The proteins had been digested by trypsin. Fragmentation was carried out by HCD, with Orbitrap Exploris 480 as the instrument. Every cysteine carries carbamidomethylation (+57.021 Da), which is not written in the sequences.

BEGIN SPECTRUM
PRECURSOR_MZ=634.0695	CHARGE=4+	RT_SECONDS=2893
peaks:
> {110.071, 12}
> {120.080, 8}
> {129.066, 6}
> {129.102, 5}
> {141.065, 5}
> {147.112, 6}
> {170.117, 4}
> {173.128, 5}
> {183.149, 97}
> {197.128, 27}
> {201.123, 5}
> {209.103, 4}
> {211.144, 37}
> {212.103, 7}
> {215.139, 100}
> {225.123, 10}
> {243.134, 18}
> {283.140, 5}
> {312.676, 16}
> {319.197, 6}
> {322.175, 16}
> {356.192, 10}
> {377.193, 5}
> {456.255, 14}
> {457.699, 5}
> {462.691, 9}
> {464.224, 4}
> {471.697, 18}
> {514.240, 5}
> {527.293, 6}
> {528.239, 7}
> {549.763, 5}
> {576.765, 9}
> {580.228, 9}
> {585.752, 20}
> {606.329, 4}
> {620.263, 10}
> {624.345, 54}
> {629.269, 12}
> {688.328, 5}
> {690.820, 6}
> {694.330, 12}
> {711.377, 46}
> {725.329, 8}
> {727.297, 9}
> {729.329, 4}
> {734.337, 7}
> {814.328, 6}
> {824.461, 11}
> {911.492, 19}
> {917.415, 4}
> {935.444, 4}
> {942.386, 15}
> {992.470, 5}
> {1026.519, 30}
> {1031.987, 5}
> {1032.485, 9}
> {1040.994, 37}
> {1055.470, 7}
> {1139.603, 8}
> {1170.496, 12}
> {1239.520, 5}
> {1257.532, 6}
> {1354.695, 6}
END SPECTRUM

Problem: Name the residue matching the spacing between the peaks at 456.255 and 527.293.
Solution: It works out to 71.038, which fits alanine (A) (residue mass 71.037).

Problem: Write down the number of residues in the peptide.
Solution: Its length is 23 residues.

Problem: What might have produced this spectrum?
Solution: ELPLPNACHFSQIN[+0.9840]SLSPAHATK
Confidence: 99%

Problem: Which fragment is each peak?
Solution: 147.11: y1, 319.20: y3, 456.26: y4, 527.29: y5, 624.35: y6, 312.68: y6++, 711.38: y7, 356.19: y7++, 824.46: y8, 911.49: y9, 1026.52: y10, 1139.60: y11, 1354.70: y13, 935.44: y17++, 992.47: y18++, 1040.99: y19++, 694.33: y19+++, 243.13: b2, 1032.49: b9, 129.10: y1-H2O, 606.33: y6-H2O, 1031.99: y19-H2O++, 225.12: b2-H2O, 322.18: b3-H2O, 215.14: a2, 173.13: internal SL-CO, 183.15: internal LP-CO, 201.12: internal SL, 209.10: internal AH, 211.14: internal LP, 212.10: internal PN, 283.14: internal PNA, 377.19: internal PAHA, 580.23: internal PNACH, 727.30: internal PNACHF, 110.07: imm. H, 120.08: imm. F